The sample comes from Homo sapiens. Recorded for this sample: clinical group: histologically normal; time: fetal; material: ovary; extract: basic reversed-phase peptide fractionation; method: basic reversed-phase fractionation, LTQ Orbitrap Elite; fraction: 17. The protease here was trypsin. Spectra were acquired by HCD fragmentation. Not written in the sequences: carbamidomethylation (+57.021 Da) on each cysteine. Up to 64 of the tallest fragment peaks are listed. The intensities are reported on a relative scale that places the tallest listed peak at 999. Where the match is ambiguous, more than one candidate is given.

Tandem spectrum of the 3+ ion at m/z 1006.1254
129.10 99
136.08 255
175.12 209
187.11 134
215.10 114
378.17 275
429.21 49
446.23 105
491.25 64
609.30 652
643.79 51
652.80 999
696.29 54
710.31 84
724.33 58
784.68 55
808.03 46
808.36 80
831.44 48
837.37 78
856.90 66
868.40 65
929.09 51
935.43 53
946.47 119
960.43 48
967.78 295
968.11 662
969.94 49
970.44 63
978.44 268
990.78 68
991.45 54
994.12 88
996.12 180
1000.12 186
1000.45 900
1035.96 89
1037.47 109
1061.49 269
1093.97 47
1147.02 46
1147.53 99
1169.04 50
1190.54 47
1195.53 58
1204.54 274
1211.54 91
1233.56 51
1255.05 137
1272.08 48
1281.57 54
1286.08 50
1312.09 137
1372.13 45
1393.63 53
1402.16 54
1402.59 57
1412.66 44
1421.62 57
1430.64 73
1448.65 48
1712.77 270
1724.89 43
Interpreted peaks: 652.80: y11^2, 1000.45: prec-NH3^3, 968.11: y25^3 M+1, 609.30: y5, 967.78: y25^3, 378.17: b3, 1204.54: b21^2, 1712.77: b15, 1061.49: b9, 978.44: y17^2, 136.08: immonium Y, 175.12: y1, 1000.12: prec-H2O^3, 1255.05: y22-NH3^2, 187.11: a2, 946.47: b8, 215.10: b2, 1037.47: y9-NH3, 446.23: y4, 1147.53: b20^2 M+1, 1211.54: y21-NH3^2, 1035.96: y18^2, 710.31: y12^2, 856.90: b15^2, 868.40: y15^2, 491.25: b4, 724.33: y6, 1195.53: b21-H2O^2, 1402.59: y12-NH3, 1421.62: b25^2, 1281.57: b11, 643.79: y11-H2O^2, 1286.08: b22^2, 429.21: y4-NH3, 831.44: b7, 1147.02: b20^2
Putative IDs:
#1 DVYLSPRDDGYSTKDSYSSRDYPSSR (0.99)
Calculated monoisotopic mass: 3015.3482 Da
Precursor mass error: +2.0 ppm
Intensity explained: 80%
Measured neutral mass: 3015.354 Da
Residues the ladder does not order: S5-R7, G10-Y11, S12-K14, S16-R20, P23-S25